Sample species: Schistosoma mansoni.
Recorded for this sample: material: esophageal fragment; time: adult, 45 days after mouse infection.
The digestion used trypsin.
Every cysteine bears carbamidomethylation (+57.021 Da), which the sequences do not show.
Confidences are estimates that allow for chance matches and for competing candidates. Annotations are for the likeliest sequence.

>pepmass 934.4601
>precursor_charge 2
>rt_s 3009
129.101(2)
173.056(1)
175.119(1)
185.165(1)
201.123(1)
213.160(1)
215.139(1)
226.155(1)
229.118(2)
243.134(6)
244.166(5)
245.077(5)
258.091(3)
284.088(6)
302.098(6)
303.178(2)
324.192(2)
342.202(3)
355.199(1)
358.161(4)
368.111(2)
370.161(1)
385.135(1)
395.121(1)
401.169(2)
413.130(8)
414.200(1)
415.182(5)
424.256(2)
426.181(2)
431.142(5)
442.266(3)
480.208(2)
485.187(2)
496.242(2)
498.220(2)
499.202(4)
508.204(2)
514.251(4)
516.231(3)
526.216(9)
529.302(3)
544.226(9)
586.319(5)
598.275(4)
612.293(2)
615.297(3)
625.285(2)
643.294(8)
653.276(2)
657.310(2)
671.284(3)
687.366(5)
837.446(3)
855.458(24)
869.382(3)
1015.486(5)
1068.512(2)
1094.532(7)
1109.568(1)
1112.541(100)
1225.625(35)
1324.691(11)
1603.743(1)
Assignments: 244.166 is y2, 442.266 is y4, 529.302 is y5, 586.319 is y6, 687.366 is y7, 855.458 is y9, 1015.486 is y10, 1112.541 is y11, 1225.625 is y12, 1324.691 is y13, 302.098 is b3, 431.142 is b4, 544.226 is b5, 643.294 is b6, 129.101 is y1-H2O, 226.155 is y2-H2O, 424.256 is y4-H2O, 837.446 is y9-H2O, 1094.532 is y11-H2O, 284.088 is b3-H2O, 413.130 is b4-H2O, 526.216 is b5-H2O, 625.285 is b6-H2O, 516.231 is a5, 615.297 is a6, 173.056 is GD internal, 185.165 is LV-CO internal, 213.160 is LV internal, 215.139 is EL-CO internal, 243.134 is EL internal, 245.077 is DE internal, 258.091 is PC internal, 324.192 is ELV-H2O internal, 342.202 is ELV internal, 358.161 is DEL internal, 414.200 is PATGS internal, 415.182 is GDEL internal, 426.181 is PCPA internal
Rank 1: EGDELVLPCPATGSPTPK
P(correct): 99%
Modifications: only the fixed ones | Chemical formula: C80H130N20O29S | Precursor mass error: +1.2 ppm | Intensity explained: 85% | Protein's organism: Schistosoma mansoni | Residues the ladder does not order: E1-D3, P10-A11, P15-T16, P17-K18